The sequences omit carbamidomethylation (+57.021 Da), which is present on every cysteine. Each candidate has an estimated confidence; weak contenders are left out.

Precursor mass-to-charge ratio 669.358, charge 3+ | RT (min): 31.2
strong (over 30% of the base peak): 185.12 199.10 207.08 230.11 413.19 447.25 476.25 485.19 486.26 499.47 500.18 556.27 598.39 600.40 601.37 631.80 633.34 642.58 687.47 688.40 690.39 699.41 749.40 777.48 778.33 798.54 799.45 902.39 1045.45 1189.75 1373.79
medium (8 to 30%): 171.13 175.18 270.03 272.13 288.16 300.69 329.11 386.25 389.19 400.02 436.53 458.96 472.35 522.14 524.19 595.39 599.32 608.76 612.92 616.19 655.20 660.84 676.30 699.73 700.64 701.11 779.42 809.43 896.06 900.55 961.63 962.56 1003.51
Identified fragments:
175.18	y1 +R
272.13	y2 +P
499.47	y4 +KV
600.40	y5 +T
300.69	y5^2
699.41	y6 +V
798.54	y7 +V
400.02	y7^2
961.63	y8 +Y
1189.75	y10 +ID
595.39	y10^2
1373.79	y12 +PS
687.47	y12^2
458.96	y12^3
199.10	b2 +TP
270.03	b3 +A
633.34	b6 +SFE
1045.45	b10
809.43	b15-18^2
171.13	a2
601.37	y5 13C
Hits:
1) TPASFEPSIDYVVTKVPR: firm
Modifications: none; Molecular formula: C92H144N22O28; Calculated monoisotopic mass: 2005.0520 Da; Explained intensity: 39%; Cleavages seen: 11 of 17; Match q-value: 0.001; From protein: Carbamoyl phosphate synthase arginine-specific large chain, chloroplastic (CHLRE_08g358580v5, A0A2K3DGA4); Residues whose order the peaks leave open: T1-P2, S4-E6, P7-S8, I9-D10, K15-V16

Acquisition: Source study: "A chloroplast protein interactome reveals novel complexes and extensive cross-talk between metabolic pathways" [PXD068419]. The analysed material came from Chlamydomonas reinhardtii. Recorded for this sample: material: cells; genotype: expressing Venus-3xFLAG-tagged chloroplast protein; treatment: anti-FLAG affinity purification; medium: TP medium, air bubbling, 150 umol photons m-2 s-1 light; extract: FLAG pull-down eluate, in-gel tryptic digest. Proteins were proteolysed with trypsin. Acquisition was done on Orbitrap Fusion Lumos. Low-resolution MS/MS; allow 0.5 m/z on fragment masses.